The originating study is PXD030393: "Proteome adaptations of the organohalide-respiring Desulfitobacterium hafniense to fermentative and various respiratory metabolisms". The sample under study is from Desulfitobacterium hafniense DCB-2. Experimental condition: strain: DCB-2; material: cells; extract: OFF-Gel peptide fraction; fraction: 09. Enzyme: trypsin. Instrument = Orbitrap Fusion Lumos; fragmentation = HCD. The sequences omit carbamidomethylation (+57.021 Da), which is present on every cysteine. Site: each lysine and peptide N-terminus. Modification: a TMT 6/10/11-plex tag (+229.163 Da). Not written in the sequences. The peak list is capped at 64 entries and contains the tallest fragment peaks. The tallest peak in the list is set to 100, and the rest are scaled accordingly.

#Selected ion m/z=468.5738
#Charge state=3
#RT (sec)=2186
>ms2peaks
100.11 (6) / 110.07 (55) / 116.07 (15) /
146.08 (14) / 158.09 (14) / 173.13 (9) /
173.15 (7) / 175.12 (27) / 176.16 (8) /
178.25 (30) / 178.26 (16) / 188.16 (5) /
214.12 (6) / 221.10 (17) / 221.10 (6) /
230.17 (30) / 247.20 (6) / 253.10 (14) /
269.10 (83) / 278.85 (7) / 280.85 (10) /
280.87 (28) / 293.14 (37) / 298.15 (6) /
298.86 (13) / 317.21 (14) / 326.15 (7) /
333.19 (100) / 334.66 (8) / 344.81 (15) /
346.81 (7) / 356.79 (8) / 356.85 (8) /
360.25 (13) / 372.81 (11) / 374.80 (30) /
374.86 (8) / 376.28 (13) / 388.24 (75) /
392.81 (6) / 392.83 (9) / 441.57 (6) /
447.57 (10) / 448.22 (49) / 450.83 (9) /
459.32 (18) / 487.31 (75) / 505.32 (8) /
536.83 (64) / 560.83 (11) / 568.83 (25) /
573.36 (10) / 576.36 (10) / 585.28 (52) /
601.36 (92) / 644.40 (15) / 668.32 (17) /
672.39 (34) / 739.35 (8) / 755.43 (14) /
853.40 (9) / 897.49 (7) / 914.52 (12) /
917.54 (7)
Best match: SAVNAM[+15.9949]HDGTR (0.99)
Modifications: oxidation on M6 | Chemical formula: C53[13C]4H95N18[15N]O20S | Error: +12.1 ppm | Intensity explained: 57% | Termini: one end was not made by the enzyme
Explained peaks:
175.12 y1+ +R
333.19 y3+ +GT
448.22 y4+ +D
585.28 y5+ +H
293.14 y5++
317.21 b1+ +S
388.24 b2+ +A
487.31 b3+ +V
601.36 b4+ +N
672.39 b5+ +A
158.09 y1-NH3+
668.32 y6-CH4SO+
739.35 y7-CH4SO+
853.40 y8-CH4SO+
755.43 b6-CH4SO+
360.25 a2+
459.32 a3+
573.36 a4+
644.40 a5+
214.12 int VN
253.10 int HD
110.07 H immonium
230.17 tag ion